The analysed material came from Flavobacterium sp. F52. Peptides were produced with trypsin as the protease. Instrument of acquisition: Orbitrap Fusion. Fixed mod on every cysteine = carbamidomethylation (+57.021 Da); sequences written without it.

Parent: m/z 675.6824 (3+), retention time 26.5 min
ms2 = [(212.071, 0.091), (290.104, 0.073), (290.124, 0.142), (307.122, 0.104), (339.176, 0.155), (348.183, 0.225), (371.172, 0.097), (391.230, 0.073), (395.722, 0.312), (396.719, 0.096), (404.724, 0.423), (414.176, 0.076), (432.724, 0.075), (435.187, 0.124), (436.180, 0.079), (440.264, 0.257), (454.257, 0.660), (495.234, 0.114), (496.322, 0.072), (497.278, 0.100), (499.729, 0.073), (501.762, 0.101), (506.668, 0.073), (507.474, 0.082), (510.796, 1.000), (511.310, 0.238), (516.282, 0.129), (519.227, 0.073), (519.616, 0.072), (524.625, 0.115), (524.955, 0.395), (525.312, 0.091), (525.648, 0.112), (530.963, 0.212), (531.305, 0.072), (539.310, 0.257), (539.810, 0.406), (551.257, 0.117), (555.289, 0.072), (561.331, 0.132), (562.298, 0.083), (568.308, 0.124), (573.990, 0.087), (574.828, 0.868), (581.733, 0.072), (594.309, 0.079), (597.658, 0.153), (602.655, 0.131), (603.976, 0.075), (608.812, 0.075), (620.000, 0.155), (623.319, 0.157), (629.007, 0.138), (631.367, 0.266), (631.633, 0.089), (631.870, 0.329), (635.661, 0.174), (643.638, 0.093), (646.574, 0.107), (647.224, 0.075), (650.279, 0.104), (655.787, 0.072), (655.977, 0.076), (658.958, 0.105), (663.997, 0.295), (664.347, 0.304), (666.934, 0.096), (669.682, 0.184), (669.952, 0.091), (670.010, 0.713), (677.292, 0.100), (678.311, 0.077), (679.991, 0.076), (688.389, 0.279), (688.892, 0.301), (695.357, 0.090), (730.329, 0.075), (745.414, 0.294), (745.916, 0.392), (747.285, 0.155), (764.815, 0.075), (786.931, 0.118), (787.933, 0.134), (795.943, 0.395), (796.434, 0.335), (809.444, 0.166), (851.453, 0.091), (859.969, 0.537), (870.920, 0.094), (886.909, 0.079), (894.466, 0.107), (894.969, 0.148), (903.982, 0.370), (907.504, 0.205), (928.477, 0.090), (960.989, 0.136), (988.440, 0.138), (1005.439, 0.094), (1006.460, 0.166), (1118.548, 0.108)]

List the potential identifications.
RSNHVTIVLGAINNTQSNS
Posterior probability: 0.99

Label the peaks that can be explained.
y3-NH3 290.104, y3 307.122, b6-H2O++ 339.176, b6++ 348.183, b7-H2O++ 395.722, b7++ 404.724, y4 435.187, b8++ 454.257, b4 495.234, b9++ 510.796, b10++ 539.310, b11++ 574.828, b5 594.309, b12++ 631.367, b12++ isotope 631.870, y6 650.279, prec-H2O+++ 669.682, prec-NH3+++ 670.010, b13++ 688.389, b13++ isotope 688.892, b6 695.357, b14++ 745.414, b14++ isotope 745.916, y7-NH3 747.285, b15-H2O++ 786.931, b15++ 795.943, b16-NH3++ 851.453, b16++ 859.969, b17-H2O++ 894.466, b17-NH3++ 894.969, b8 907.504, y10-NH3 988.440, y11 1118.548

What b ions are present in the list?
b4, b5, b6, b7, b8, b9, b10, b11, b12, b13, b14, b15 and b16.

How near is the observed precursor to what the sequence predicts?
By calculation the m/z is 675.6872, which means an error of -7.2 ppm.

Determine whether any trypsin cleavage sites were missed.
Missed after R1; count 1.

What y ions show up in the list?
y3, y4, y6 and y11.